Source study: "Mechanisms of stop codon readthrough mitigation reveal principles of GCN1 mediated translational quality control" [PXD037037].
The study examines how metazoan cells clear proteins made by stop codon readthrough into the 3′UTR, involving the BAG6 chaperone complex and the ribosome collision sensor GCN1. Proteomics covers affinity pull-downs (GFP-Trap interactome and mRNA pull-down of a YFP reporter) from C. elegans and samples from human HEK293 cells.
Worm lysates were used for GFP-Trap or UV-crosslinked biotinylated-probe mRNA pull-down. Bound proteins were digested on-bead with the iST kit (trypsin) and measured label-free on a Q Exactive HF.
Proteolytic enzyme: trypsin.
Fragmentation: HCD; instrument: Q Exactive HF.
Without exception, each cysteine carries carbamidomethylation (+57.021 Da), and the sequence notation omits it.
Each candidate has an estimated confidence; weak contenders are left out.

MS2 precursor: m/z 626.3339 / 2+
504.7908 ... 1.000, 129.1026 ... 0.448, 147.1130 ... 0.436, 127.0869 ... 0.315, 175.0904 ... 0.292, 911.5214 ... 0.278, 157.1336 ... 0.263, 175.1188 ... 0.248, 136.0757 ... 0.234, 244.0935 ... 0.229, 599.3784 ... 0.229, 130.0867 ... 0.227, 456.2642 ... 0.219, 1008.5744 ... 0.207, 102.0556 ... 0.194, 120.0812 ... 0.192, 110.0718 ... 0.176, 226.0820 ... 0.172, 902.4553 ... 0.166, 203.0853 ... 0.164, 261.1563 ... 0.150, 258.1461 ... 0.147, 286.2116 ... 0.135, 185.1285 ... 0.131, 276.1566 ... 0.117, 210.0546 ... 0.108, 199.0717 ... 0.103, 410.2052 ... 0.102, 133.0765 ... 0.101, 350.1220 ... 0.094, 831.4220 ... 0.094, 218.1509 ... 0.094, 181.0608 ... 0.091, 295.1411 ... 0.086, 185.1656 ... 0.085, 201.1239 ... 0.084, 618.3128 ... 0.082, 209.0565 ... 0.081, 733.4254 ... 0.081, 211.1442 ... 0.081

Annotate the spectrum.
147.11: y1 | 276.16: y2 | 599.38: y5 | 911.52: y8 | 456.26: y8 2+ | 1008.57: y9 | 504.79: y9 2+ | 244.09: b2 | 129.10: y1-H2O | 130.09: y1-NH3 | 258.15: y2-H2O | 226.08: b2-H2O | 102.06: a1 | 211.14: internal PL | 410.21: internal PPSQ

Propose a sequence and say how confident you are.
1. ENPPSQPLIEK	99%
Likely interfering peptide: AMM[Oxidation]ANVDELNK, 2+, precursor 626.29. Ions: 203.09: b2 | 261.16: y2 | 350.12: b3 | 618.31: y5 | 831.42: y7 | 902.46: y8